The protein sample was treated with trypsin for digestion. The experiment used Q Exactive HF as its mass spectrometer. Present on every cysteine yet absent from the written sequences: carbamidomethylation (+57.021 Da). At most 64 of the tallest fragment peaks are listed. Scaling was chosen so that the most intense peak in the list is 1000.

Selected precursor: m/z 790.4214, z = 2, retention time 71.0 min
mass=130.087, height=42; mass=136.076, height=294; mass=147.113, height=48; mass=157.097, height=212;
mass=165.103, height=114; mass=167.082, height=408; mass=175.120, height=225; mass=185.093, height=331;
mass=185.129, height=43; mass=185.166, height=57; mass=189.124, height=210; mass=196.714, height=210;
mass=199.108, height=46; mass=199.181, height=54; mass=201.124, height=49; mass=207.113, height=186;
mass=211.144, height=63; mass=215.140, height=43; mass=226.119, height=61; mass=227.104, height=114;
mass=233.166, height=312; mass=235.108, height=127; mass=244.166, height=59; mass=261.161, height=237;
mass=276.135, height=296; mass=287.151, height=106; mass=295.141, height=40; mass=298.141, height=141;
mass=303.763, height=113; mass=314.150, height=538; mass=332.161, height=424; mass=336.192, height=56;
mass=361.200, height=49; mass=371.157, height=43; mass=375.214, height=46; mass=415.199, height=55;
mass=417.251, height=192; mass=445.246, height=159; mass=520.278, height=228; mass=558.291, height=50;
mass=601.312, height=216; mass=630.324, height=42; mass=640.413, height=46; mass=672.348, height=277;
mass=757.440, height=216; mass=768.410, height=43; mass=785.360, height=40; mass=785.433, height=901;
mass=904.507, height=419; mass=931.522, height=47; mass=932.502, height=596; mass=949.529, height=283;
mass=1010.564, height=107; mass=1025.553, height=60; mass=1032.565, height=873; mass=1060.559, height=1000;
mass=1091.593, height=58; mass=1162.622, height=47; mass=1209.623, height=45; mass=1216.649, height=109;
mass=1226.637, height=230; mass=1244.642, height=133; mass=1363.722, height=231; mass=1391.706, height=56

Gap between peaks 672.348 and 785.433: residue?
The gap is 113.085, which matches leucine or isoleucine (L/I), residue mass 113.084.

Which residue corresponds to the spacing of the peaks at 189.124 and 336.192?
Observed 147.068, residue mass 147.068, matched to phenylalanine (F).

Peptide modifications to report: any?
No, there is none to report.

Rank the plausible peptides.
FRAPEALFQPSFLG
Probability: 99%

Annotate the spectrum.
189.124 y2 | 287.151 b2-NH3 | 298.141 APE internal | 314.150 PSF-H2O internal | 332.161 PSF internal | 336.192 y3 | 375.214 b3 | 445.246 PSFL internal | 520.278 y5 | 558.291 PEALF internal | 601.312 b5 | 630.324 y6-H2O | 672.348 b6 | 757.440 a7 | 768.410 b7-NH3 | 785.433 b7 | 904.507 a8 | 932.502 b8 | 1032.565 a9 | 1060.559 b9 | 1216.649 a11 | 1226.637 b11-H2O | 1244.642 b11 | 1363.722 a12 | 1391.706 b12

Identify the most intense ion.
The ion observed at m/z 1060.559 is b9. It represents the first 9 residues (FRAPEALFQ), charge 1+.